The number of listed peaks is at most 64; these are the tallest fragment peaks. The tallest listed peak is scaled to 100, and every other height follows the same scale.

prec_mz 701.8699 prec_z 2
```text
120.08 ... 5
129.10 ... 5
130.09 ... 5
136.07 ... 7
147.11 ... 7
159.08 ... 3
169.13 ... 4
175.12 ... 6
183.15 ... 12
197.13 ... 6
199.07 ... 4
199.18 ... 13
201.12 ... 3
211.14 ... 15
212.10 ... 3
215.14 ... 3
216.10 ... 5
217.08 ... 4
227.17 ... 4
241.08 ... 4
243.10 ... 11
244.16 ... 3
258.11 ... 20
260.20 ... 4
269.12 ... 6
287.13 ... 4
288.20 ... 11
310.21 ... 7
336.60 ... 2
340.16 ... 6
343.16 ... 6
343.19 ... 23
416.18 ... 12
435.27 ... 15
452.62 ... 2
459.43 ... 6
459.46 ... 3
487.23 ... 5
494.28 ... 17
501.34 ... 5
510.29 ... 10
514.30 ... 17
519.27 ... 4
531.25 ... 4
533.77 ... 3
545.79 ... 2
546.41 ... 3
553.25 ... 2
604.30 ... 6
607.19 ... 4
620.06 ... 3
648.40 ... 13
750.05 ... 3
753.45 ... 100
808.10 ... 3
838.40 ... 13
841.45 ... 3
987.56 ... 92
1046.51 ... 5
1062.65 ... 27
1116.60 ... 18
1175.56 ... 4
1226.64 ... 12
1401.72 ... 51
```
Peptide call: ASQEPNQFQLLK (99%)
Formula: C62H99N17O20; Calculated mass: 1401.7252 Da; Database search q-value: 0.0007; Observed mass: 1401.725 Da
Fragment annotation:
- 120.08: Imm-F
- 129.10: y(1)-H2O
- 130.09: y(1)-NH3
- 147.11: y(1)
- 159.08: b(2)
- 260.20: y(2)
- 269.12: b(3)-H2O
- 287.13: b(3)
- 340.16: PNQ internal
- 416.18: b(4)
- 487.23: PNQF internal
- 494.28: y(8)^2
- 501.34: y(4)
- 648.40: y(5)
- 987.56: y(8)
- 1116.60: y(9)
- 1226.64: y(10)-H2O

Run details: Sample species: Arabidopsis thaliana. Conditions of this sample: strain: Col-0; extract: anti-YFP co-immunoprecipitate. For digestion, trypsin was used. What were the spectra measured on? Q Exactive. Fragment peaks have been charge-reduced to 1+ wherever their charge could be determined.